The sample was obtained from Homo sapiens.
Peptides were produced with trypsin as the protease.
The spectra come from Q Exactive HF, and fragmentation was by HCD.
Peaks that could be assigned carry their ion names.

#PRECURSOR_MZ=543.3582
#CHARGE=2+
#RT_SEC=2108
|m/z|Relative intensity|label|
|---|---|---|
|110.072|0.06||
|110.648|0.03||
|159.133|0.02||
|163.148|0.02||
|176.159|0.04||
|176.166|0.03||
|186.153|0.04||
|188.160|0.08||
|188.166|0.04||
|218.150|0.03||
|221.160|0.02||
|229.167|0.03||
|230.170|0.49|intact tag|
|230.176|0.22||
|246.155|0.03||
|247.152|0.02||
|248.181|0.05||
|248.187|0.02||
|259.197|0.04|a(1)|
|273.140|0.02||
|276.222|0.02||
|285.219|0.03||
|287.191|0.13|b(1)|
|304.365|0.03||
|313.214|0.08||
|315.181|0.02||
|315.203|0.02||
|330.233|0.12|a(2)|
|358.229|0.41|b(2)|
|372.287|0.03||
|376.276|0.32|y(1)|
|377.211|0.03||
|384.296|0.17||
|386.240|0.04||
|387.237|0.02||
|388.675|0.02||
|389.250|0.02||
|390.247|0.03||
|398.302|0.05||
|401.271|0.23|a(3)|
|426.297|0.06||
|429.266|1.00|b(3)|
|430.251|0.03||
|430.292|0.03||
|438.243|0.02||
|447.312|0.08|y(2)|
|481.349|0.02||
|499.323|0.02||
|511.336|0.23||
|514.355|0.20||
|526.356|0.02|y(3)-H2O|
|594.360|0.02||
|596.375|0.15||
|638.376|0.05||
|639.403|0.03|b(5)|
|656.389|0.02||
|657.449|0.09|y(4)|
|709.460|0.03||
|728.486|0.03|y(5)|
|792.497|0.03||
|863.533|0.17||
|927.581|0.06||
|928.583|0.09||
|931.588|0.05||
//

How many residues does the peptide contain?
7 residues long.

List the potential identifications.
1. (+229.16)-GAAIPAK(+229.16) 0.90

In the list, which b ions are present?
b1, b2, b3 and b5.

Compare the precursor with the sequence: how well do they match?
The error is +0.8 ppm, given a calculated m/z of 543.3578.